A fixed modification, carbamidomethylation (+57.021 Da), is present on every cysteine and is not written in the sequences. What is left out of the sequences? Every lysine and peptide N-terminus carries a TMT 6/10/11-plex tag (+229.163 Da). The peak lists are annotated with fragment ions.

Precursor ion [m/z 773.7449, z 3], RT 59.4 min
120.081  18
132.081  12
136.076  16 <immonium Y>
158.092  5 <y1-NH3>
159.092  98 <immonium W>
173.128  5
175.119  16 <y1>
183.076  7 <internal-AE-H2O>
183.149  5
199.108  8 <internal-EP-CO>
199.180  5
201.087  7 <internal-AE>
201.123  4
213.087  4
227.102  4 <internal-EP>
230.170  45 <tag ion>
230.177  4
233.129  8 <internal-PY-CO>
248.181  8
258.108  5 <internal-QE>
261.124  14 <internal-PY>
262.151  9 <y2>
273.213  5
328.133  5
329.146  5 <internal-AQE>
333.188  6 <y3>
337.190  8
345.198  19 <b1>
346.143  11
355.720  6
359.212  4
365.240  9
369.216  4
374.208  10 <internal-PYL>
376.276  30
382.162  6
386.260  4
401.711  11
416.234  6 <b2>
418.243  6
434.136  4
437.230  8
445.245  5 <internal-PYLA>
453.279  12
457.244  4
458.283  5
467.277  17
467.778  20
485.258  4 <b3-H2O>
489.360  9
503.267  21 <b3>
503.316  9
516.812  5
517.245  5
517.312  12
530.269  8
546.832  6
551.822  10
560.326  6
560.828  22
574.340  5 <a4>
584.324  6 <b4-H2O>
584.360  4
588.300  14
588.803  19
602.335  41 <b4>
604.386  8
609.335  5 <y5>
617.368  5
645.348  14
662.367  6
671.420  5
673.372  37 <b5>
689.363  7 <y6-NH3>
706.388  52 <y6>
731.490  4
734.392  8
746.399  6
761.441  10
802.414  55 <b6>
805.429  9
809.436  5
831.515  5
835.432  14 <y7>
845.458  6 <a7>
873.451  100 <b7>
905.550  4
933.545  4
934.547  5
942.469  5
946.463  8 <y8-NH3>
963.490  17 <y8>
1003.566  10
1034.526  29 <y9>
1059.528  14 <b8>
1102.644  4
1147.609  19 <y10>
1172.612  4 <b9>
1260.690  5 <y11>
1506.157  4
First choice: DASVAEAWLIAQEPYLASR, probability 0.99
Modified residues: only the fixed ones
Theoretical neutral mass: 2318.2110 Da
Cleavages seen: 17 of 18

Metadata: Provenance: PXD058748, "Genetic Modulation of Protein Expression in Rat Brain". Biological source: Rattus norvegicus. Conditions of this sample: material: whole brain. The sample was digested using trypsin. Spectra were acquired by HCD fragmentation; the instrument was Orbitrap Fusion.